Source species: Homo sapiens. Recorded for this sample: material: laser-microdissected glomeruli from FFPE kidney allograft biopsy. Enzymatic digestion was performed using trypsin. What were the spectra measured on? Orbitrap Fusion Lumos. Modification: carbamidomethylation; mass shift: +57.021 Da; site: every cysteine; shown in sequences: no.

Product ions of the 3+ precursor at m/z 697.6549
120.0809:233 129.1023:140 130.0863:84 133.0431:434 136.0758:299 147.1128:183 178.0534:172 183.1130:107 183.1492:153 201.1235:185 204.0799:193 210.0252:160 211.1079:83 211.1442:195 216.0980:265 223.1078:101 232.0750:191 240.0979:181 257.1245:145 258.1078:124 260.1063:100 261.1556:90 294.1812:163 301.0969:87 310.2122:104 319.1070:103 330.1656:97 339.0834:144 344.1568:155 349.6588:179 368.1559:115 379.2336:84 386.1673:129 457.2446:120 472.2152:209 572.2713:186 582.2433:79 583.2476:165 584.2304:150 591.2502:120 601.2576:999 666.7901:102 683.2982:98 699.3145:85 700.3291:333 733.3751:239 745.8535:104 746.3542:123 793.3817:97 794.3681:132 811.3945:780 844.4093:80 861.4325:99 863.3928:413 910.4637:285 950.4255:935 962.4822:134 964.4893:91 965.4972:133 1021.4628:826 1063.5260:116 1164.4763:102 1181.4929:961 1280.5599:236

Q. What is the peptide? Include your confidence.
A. SQQQEPLVCASYQS[+27.9949]YFK
Confidence: 90%

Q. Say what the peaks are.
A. 147.11 [y1], 294.18 [y2], 457.24 [y3], 572.27 [y4], 700.33 [y5], 863.39 [y6], 950.43 [y7], 1021.46 [y8], 1181.49 [y9], 591.25 [y9++], 1280.56 [y10], 745.85 [y12++], 216.10 [b2], 344.16 [b3], 472.22 [b4], 601.26 [b5], 811.39 [b7], 910.46 [b8], 129.10 [y1-H2O], 130.09 [y1-NH3], 683.30 [y5-NH3], 1164.48 [y9-NH3], 582.24 [y9-H2O++], 583.25 [b5-H2O], 584.23 [b5-NH3], 793.38 [b7-H2O], 794.37 [b7-NH3], 183.15 [internal PL-CO], 204.08 [internal CA-CO], 211.14 [internal PL], 232.08 [internal CA], 240.10 [internal QE-H2O], 257.12 [internal QQ], 258.11 [internal QE], 260.11 [internal VC], 301.10 [internal CAS-H2O], 310.21 [internal PLV], 319.11 [internal CAS], 368.16 [internal QQE-H2O], 386.17 [internal QQE], 120.08 [F immonium], 133.04 [C(cam) immonium], 136.08 [Y immonium], 746.35 [y12++ M+1]

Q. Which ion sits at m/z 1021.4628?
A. m/z 1021.4628 is assigned as y8, that is, the last 8 residues (ASYQSYFK), charge 1+.

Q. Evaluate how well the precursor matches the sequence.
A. The m/z calculates to 697.6544, so the error is +0.7 ppm.